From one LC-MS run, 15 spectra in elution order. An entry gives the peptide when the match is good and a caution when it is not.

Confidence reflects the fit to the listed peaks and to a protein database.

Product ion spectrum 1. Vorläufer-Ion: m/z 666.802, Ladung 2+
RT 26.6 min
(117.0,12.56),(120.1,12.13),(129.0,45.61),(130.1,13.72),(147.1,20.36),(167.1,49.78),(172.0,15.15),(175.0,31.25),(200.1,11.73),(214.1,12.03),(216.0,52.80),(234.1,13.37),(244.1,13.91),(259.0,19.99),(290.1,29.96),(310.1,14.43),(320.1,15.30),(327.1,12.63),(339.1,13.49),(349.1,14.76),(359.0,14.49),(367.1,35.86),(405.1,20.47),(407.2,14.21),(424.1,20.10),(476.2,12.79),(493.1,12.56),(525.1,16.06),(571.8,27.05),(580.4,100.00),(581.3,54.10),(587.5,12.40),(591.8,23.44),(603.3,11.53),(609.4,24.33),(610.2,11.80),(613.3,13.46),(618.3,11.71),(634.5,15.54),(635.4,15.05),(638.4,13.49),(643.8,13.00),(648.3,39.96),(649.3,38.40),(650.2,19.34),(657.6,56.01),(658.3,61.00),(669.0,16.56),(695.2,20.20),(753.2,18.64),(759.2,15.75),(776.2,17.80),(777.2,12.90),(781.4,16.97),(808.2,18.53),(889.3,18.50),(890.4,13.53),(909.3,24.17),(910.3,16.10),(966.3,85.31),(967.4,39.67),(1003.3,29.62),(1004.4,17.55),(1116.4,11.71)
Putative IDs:
#1 DGH[Carbamidomethyl]GTIDSGNFR 65%
#2 something else 35%
Marked peaks: 580.4 y5; 966.3 y9; 657.6 precursor-H2O 2+; 967.4 y9 13C; 367.1 b3; 175.0 y1; 609.4 y11 2+; 909.3 y8; 695.2 y6; 424.1 b4; 753.2 b7; 808.2 y7; 910.3 y8 13C; 525.1 b5; 349.1 b3-H2O; 339.1 a3; 638.4 b6; 476.2 y4-NH3; 493.1 y4; 120.1 immonium F

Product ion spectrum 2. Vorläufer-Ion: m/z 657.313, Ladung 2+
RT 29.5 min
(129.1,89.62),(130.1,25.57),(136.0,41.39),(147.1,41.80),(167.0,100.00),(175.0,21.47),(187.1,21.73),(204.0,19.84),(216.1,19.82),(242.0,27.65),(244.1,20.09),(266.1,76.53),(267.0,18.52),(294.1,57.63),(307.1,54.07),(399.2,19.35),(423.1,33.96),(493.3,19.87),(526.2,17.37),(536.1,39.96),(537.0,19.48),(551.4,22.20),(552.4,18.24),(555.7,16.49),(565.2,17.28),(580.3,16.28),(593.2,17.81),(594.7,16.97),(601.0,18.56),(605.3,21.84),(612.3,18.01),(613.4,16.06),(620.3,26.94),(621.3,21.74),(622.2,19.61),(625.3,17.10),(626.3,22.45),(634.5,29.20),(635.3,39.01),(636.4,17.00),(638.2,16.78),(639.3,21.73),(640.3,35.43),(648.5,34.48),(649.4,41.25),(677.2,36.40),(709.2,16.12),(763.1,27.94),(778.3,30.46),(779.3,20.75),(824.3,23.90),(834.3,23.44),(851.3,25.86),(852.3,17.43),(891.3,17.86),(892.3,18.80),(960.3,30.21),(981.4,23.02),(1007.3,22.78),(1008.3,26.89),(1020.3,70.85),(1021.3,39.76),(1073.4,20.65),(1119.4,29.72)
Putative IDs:
#1 H[Carbamidomethyl]VEITGPTDC[Carbamidomethyl]K 55%
#2 [Carbamidomethyl]-HVEITGPTDC[Carbamidomethyl]K 35%
Marked peaks (top candidate): 167.0 a1; 129.1 y1-H2O; 266.1 a2; 1020.3 y9; 294.1 b2; 307.1 y2; 147.1 y1; 536.1 b4; 1021.3 y9 13C; 677.2 y6; 648.5 precursor-H2O 2+; 423.1 b3; 778.3 y7; 1119.4 y10; 620.3 y5; 1007.3 b9; 892.3 b8; 891.3 y8

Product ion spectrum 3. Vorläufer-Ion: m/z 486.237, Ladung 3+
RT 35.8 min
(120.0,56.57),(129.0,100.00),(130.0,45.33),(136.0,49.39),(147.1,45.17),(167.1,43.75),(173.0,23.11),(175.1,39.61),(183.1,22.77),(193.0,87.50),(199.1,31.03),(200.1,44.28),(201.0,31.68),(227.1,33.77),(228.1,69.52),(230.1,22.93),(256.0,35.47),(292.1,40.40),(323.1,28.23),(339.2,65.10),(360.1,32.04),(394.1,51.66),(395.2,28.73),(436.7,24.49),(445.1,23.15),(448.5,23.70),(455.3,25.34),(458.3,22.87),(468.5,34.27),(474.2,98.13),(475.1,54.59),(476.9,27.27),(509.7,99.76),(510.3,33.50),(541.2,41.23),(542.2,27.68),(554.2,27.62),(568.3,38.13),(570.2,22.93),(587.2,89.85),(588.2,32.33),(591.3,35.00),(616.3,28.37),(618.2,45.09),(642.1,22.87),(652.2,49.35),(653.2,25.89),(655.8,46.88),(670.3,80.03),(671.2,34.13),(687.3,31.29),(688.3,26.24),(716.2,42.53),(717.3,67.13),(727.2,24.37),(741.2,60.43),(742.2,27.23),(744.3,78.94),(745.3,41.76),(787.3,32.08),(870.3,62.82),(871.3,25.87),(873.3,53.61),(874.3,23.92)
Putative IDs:
#1 H[Carbamidomethyl]QAFEAELNANR 45%
#2 [Carbamidomethyl]-HQAFEAELNANR 25%
#3 something else 30%
Marked peaks (top candidate): 474.2 y4; 587.2 y5; 670.3 b5; 870.3 b7; 741.2 b6; 120.0 immonium F; 394.1 b3 or y7 2+; 652.2 b5-H2O; 167.1 a1; 716.2 y6; 541.2 b4; 175.1 y1; 568.3 y10 2+; 671.2 b5 13C; 588.2 y5 13C; 787.3 y7; 360.1 y3; 323.1 b2; 742.2 b6 13C; 871.3 b7 13C; 570.2 y5-NH3; 642.1 b11 2+

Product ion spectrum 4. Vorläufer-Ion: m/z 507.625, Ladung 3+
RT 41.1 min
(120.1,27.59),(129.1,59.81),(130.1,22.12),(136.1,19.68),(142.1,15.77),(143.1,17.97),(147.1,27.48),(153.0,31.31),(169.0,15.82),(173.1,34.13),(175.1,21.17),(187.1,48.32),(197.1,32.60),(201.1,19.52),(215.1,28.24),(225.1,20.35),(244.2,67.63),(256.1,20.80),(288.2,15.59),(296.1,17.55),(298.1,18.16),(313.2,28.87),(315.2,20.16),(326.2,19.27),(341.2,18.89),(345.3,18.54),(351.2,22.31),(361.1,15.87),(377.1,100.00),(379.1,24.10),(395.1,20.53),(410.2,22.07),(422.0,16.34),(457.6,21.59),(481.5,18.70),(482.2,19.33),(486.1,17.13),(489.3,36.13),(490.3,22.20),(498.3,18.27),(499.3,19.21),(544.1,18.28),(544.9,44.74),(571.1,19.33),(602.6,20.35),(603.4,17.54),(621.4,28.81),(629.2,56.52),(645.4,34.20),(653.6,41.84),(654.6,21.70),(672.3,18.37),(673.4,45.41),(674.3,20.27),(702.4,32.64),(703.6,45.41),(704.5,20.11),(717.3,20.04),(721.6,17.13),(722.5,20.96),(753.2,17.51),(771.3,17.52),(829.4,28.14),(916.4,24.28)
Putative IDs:
#1 LTTVQM[Oxidation]KPFLTPK at M+1 99%
Molecular formula: C70H118N16O19S; Theoretical neutral mass: 1518.8480 Da; Matched intensity: 31%; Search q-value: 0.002
Marked peaks: 244.2 y2; 129.1 y1-H2O; 187.1 a2; 703.6 y12 2+; 653.6 y11 2+; 489.3 y8 2+; 173.1 y3 2+; 702.4 y6; 197.1 b2-H2O; 215.1 b2; 120.1 immonium F; 147.1 y1; 345.3 y3; 298.1 b3-H2O; 288.2 a3

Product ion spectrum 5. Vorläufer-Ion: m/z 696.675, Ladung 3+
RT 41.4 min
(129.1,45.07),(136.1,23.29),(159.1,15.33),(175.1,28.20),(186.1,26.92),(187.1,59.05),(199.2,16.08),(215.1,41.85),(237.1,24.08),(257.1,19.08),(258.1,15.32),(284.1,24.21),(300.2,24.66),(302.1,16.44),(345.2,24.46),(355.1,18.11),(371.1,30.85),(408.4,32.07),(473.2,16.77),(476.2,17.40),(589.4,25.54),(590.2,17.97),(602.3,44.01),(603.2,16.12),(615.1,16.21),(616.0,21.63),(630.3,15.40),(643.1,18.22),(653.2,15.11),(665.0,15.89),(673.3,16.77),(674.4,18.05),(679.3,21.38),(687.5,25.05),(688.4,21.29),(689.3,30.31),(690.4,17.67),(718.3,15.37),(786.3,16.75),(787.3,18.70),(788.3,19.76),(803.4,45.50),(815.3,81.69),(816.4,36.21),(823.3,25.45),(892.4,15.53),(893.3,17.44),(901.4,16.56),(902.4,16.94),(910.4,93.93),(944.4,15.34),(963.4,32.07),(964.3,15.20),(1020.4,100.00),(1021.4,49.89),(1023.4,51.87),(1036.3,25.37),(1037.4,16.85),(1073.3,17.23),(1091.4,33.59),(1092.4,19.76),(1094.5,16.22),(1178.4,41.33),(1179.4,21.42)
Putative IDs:
#1 [Carbamidomethyl]-VKESQEQEEEPEITLSR 25%
#2 VKESQEQE[Carbamidomethyl]EEPEITLSR 15%
#3 VKESQE[Carbamidomethyl]QEEEPEITLSR 10%
#4 VKE[Carbamidomethyl]SQEQEEEPEITLSR 10%
#5 something else 40%
Marked peaks (top candidate): 815.3 y7; 129.1 a1; 602.3 y10 2+; 816.4 y7 13C; 408.4 y7 2+; 175.1 y1; 589.4 y5; 257.1 a2; 476.2 y4; 902.4 y15 2+; 473.2 y8 2+ or a4; 718.3 y6; 944.4 y8

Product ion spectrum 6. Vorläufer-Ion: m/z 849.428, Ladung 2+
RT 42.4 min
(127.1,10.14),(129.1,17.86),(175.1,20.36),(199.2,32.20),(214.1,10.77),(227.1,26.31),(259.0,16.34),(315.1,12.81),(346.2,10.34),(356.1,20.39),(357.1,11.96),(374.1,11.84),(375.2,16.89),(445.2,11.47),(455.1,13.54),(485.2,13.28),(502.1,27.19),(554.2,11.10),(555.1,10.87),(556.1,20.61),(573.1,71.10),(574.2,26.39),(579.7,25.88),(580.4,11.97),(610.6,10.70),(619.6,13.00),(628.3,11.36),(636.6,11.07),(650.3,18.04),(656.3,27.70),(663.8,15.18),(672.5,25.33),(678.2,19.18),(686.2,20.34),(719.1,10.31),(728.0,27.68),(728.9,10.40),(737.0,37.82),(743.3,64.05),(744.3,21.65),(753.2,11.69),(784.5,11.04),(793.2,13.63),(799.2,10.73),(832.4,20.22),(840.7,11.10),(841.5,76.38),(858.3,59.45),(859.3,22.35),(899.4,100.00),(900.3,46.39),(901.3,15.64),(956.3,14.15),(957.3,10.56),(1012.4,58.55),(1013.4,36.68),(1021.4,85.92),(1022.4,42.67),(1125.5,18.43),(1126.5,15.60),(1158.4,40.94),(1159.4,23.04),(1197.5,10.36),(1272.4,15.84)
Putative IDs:
#1 [Carbamidomethyl]-NSDQAILPNNEVAQK 65%
#2 something else 35%
Marked peaks: 899.4 y8; 573.1 b5; 1012.4 y9; 900.3 y8 13C; 1013.4 y9 13C; 502.1 b4; 556.1 b5-NH3; 356.1 b3-H2O; 686.2 b6; 1125.5 y10; 259.0 b2; 1126.5 y10 13C; 485.2 b4-NH3; 374.1 b3; 445.2 y4; 799.2 b7; 346.2 y3

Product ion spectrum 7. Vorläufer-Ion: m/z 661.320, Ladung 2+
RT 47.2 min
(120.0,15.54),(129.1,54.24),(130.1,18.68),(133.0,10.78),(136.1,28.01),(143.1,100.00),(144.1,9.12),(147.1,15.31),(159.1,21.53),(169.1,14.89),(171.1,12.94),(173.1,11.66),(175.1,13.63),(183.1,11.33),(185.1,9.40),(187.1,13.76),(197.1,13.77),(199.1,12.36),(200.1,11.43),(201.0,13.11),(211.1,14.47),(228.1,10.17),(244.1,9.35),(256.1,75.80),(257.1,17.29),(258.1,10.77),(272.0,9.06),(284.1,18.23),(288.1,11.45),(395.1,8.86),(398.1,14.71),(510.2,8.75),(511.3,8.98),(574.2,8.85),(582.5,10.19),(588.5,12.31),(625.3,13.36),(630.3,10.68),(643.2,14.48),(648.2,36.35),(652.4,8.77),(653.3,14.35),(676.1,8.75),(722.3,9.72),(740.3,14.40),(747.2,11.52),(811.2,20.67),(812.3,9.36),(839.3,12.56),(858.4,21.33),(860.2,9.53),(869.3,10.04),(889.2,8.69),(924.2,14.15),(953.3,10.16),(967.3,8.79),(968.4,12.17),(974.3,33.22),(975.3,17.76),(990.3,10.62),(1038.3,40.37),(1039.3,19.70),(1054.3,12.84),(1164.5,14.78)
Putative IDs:
#1 [Carbamidomethyl]-LINLADDDM[Oxidation]TK 85%
#2 something else 15%
Molecular formula: C54H92N14O22S; Theoretical neutral mass: 1320.6231 Da; Matched intensity: 40%; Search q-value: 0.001
Marked peaks: 143.1 a1; 256.1 a2; 129.1 y1-H2O; 1038.3 y9; 811.2 y7; 1039.3 y9 13C; 284.1 b2; 147.1 y1; 398.1 b3; 924.2 y8; 625.3 y5; 171.1 b1; 511.3 b4; 395.1 y3; 652.4 precursor-H2O 2+; 510.2 y4

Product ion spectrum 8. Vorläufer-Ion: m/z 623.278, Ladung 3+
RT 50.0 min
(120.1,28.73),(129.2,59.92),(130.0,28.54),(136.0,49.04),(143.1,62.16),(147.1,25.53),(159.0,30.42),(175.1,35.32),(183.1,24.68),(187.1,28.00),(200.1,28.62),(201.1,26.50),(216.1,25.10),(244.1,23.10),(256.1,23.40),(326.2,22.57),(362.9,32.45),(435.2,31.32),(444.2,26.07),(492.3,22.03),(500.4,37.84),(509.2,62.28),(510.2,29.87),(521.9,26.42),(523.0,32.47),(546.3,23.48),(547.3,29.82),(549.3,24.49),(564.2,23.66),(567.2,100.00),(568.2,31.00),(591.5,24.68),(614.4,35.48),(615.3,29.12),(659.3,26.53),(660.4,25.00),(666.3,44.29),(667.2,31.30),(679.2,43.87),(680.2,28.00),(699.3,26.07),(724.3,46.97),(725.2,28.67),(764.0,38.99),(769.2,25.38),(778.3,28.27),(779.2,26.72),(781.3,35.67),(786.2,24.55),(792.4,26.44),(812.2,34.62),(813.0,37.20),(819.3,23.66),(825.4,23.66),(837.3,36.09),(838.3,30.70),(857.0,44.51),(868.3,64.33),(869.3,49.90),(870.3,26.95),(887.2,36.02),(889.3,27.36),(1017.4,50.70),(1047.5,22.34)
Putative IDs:
#1 M[Oxidation]EDH[Carbamidomethyl]SLTISDVGYGDR 35%
#2 M[Oxidation]E[Carbamidomethyl]DHSLTISDVGYGDR 15%
#3 M[Oxidation]ED[Carbamidomethyl]HSLTISDVGYGDR 15%
#4 [Carbamidomethyl]-M[Oxidation]EDHSLTISDVGYGDR 10%
#5 something else 25%
Marked peaks (top candidate): 567.2 y5; 868.3 y8; 136.0 immonium Y; 666.3 y6; 887.2 b7; 781.3 y7; 175.1 y1; 568.2 y5 13C; 510.2 y4; 120.1 a1; 444.2 b7 2+; 786.2 b6; 549.3 y5-H2O

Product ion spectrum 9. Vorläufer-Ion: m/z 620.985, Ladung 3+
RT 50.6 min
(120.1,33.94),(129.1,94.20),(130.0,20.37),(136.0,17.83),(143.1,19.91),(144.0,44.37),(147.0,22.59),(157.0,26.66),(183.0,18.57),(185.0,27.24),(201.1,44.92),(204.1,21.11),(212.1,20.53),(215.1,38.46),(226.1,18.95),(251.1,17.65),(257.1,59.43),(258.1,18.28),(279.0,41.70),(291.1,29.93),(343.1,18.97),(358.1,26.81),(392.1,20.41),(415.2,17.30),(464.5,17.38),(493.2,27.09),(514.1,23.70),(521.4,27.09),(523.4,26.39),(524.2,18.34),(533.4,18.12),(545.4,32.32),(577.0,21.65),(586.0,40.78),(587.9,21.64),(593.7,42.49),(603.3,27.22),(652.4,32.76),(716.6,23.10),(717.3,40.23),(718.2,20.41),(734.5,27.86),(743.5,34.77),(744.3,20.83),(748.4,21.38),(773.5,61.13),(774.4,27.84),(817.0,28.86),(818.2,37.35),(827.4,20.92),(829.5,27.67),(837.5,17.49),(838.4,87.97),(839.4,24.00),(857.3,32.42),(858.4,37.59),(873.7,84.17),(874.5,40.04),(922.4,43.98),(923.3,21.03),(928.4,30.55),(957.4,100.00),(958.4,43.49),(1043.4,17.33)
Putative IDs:
#1 EVM[Oxidation]E[Carbamidomethyl]EELTSLRPAVGK 35%
#2 EVM[Oxidation]EE[Carbamidomethyl]ELTSLRPAVGK 30%
#3 EVM[Oxidation]EEE[Carbamidomethyl]LTSLRPAVGK 5%
#4 something else 30%
Marked peaks (top candidate): 129.1 y1-H2O; 201.1 a2; 586.0 y11 2+; 858.4 b15 2+; 743.5 y13 2+; 928.4 y9; 817.0 y14 2+; 829.5 b14 2+; 521.4 y10 2+; 358.1 b3-H2O; 147.0 y1; 577.0 y11-H2O 2+; 204.1 y2; 827.4 y8

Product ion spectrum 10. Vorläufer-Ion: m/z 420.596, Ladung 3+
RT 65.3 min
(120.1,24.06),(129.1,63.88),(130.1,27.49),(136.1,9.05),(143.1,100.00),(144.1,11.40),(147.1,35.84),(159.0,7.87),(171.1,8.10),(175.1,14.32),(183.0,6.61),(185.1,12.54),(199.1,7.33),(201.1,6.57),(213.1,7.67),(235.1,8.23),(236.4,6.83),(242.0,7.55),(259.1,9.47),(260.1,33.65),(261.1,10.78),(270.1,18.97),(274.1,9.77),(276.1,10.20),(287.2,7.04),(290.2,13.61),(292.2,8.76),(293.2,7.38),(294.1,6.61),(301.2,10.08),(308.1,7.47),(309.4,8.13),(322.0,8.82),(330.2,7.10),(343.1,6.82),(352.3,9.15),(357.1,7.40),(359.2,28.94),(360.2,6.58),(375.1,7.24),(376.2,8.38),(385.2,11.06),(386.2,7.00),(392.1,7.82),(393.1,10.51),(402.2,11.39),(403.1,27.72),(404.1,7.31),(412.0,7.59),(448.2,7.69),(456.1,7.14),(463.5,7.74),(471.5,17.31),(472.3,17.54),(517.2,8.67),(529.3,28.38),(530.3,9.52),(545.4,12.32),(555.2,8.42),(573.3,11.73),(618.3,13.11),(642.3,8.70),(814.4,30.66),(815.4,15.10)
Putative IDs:
#1 [Carbamidomethyl]-LFKGDLGLVLK 85%
#2 something else 15%
Molecular formula: C60H102N14O15; Theoretical neutral mass: 1258.7649 Da; Matched intensity: 50%; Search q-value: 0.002
Marked peaks: 143.1 a1; 129.1 y1-H2O; 147.1 y1; 260.1 y2; 814.4 y8; 359.2 y3; 529.3 y5; 120.1 immonium F; 472.3 y4; 815.4 y8 13C; 290.2 a2; 618.3 b5; 545.4 y10 2+; 530.3 y5 13C; 322.0 y6 2+; 642.3 y6; 171.1 b1; 360.2 y3 13C

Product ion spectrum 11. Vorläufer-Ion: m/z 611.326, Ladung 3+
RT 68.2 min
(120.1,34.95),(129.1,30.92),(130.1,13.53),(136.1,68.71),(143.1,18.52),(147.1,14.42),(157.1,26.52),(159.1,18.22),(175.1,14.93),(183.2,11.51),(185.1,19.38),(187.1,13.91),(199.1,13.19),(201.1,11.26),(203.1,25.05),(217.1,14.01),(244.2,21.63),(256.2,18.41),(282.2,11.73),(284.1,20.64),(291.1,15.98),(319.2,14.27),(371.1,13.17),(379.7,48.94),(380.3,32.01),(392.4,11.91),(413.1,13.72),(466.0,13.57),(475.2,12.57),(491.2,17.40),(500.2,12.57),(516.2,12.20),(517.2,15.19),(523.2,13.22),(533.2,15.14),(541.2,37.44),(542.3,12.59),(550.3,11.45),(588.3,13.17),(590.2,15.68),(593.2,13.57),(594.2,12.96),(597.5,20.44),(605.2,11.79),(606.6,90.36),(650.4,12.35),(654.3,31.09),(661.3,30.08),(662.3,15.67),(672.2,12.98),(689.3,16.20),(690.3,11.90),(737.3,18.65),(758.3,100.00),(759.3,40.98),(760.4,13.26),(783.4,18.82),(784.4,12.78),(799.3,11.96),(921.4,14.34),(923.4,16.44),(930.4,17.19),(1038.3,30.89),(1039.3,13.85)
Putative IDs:
#1 [Carbamidomethyl]-ILEQLEQYPGASSAIR 70%
#2 something else 30%
Marked peaks: 758.3 y8; 136.1 immonium Y; 379.7 y8 2+; 759.3 y8 13C; 541.2 b4; 654.3 b5; 661.3 y7; 157.1 y1-H2O; 284.1 b2; 783.4 b6; 737.3 b13 2+; 143.1 a1; 256.2 a2; 590.2 y11 2+; 662.3 y7 13C; 533.2 y5; 175.1 y1; 921.4 y9; 413.1 b3; 542.3 b4 13C; 650.4 b11 2+; 516.2 y5-NH3 or y10-H2O 2+

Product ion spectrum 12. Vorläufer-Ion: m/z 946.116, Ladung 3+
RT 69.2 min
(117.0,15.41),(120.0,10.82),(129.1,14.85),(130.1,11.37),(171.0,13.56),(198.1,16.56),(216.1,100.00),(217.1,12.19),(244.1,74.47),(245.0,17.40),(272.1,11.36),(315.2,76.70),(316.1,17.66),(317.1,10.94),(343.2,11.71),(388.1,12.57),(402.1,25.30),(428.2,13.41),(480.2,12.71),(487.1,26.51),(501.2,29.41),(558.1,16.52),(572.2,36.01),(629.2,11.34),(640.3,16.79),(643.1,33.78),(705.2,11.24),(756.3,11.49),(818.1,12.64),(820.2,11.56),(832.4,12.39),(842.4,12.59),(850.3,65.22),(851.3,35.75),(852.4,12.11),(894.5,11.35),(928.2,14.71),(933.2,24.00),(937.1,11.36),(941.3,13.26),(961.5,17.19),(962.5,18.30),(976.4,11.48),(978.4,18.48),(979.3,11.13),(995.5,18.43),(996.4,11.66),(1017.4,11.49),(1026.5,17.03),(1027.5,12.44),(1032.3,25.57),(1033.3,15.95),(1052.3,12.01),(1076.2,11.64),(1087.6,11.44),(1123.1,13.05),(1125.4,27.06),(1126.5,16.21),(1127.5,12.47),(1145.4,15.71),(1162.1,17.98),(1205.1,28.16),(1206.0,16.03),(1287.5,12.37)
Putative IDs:
#1 [Carbamidomethyl]-SVAISGNVEC[Carbamidomethyl]QSYGSDFKPLC[Carbamidomethyl]YGLK 70%
#2 something else 30%
Marked peaks: 216.1 a2; 315.2 b3; 244.1 b2; 850.3 y7; 572.2 b6; 851.3 y7 13C; 1205.1 y21 2+; 1125.4 y9; 978.4 y8; 1026.5 y17 2+; 640.3 y5; 1126.5 y9 13C; 117.0 a1; 428.2 b4; 480.2 y4; 818.1 y14 2+; 832.4 y7-H2O; 1076.2 y18 2+; 979.3 y8 13C; 120.0 immonium F

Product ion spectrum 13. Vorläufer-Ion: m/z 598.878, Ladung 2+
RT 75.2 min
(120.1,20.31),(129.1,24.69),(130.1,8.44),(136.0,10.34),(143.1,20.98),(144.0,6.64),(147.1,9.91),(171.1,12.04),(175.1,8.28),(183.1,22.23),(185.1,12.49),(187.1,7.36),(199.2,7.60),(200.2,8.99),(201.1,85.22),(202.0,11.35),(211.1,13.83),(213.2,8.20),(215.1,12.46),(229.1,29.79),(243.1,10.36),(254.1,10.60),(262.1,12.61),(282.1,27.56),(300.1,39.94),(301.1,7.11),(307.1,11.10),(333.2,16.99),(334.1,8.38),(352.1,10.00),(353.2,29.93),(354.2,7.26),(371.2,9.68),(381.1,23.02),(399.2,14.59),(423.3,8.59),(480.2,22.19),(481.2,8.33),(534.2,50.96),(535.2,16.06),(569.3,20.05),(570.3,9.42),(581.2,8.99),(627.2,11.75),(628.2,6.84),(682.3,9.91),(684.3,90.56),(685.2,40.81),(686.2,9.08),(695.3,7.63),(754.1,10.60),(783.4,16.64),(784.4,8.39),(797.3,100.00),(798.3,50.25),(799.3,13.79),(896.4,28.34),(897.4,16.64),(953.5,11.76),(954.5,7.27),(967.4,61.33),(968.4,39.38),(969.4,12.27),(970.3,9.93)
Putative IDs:
#1 ELGLTIPVVVR at M+1 99%
Molecular formula: C55H98N14O15; Theoretical neutral mass: 1194.7336 Da; Matched intensity: 22%; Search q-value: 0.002
Marked peaks: 534.2 y10 2+; 300.1 b3; 896.4 y8; 282.1 b3-H2O; 569.3 y5; 783.4 y7; 897.4 y8 13C; 215.1 a2; 953.5 y9; 627.2 b6; 243.1 b2; 682.3 y6; 570.3 y5 13C; 784.4 y7 13C; 175.1 y1; 954.5 y9 13C

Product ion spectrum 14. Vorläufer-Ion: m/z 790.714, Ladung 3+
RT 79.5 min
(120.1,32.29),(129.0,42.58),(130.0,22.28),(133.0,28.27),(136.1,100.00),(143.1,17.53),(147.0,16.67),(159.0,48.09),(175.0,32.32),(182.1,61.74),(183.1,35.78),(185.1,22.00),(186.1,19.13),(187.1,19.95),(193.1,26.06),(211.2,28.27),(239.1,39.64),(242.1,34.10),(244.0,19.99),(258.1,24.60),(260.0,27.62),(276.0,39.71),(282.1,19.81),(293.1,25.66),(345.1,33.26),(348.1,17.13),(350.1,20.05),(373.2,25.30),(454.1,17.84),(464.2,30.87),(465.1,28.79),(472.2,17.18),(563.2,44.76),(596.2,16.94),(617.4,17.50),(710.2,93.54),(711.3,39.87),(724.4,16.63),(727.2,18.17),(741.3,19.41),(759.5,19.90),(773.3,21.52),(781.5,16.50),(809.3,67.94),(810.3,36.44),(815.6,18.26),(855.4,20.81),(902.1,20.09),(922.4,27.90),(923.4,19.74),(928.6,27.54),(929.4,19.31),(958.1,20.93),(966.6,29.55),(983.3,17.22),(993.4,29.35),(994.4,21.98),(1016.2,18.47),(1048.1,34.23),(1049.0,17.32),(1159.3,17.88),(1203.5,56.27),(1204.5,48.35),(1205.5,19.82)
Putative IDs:
#1 DC[Carbamidomethyl]YED[Carbamidomethyl]LEGKPLAIVFVSSDR 65%
#2 DC[Carbamidomethyl]YE[Carbamidomethyl]DLEGKPLAIVFVSSDR 15%
#3 DC[Carbamidomethyl]YEDLE[Carbamidomethyl]GKPLAIVFVSSDR 5%
Marked peaks (top candidate): 136.1 immonium Y; 710.2 y6; 809.3 y7; 1203.5 y11; 1204.5 y11 13C; 563.2 y5; 711.3 y6 13C; 276.0 b2; 810.3 y7 13C; 1048.1 y18 2+; 175.0 y1; 120.1 immonium F; 464.2 y4; 966.6 y17 2+; 993.4 y9; 922.4 y8; 994.4 y9 13C; 902.1 y16 2+; 759.5 y14 2+; 282.1 y5 2+; 923.4 y8 13C; 781.5 b13 2+

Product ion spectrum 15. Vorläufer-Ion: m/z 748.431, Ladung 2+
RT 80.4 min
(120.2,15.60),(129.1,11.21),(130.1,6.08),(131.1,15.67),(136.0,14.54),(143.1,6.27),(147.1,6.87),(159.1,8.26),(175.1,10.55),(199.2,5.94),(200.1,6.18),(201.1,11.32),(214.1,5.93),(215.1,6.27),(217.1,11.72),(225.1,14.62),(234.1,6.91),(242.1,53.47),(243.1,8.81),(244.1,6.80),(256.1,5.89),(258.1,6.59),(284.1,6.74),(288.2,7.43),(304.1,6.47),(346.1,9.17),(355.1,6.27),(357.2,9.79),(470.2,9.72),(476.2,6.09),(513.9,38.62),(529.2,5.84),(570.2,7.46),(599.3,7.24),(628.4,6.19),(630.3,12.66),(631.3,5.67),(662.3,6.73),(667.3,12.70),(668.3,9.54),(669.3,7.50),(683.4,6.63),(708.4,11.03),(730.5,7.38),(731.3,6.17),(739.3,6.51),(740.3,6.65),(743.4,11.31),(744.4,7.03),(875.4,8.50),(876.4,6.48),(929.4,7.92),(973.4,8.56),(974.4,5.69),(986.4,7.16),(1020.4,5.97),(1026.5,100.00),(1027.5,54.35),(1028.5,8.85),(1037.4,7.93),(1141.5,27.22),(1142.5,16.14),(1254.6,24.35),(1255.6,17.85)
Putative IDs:
#1 LQLDPE[Carbamidomethyl]LTQILR 90%
Molecular formula: C66H114N18O21; Theoretical neutral mass: 1494.8406 Da; Matched intensity: 56%; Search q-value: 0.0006
Marked peaks: 1026.5 y8; 1027.5 y8 13C; 242.1 b2; 513.9 y8 2+; 1141.5 y9; 1254.6 y10; 1255.6 y10 13C; 1142.5 y9 13C; 225.1 b2-NH3; 630.3 y5; 743.4 y6; 175.1 y1; 470.2 b4; 929.4 y7; 288.2 y2; 744.4 y6 13C; 739.3 precursor-H2O 2+; 355.1 b3; 214.1 a2; 529.2 y4; 631.3 y5 13C

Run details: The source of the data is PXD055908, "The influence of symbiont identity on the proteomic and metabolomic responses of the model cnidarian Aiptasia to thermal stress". Sample species: Exaiptasia diaphana. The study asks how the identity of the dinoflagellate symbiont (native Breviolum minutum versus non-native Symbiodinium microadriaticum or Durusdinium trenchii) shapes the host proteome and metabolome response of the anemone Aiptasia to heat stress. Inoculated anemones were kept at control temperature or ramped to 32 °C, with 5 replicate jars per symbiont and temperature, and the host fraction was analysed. Experimental condition: material: host tissue fraction (symbionts removed). Proteins were proteolysed with trypsin. Recorded with HCD fragmentation (instrument: Orbitrap Fusion Lumos). Low-resolution MS/MS; allow 0.5 m/z on fragment masses.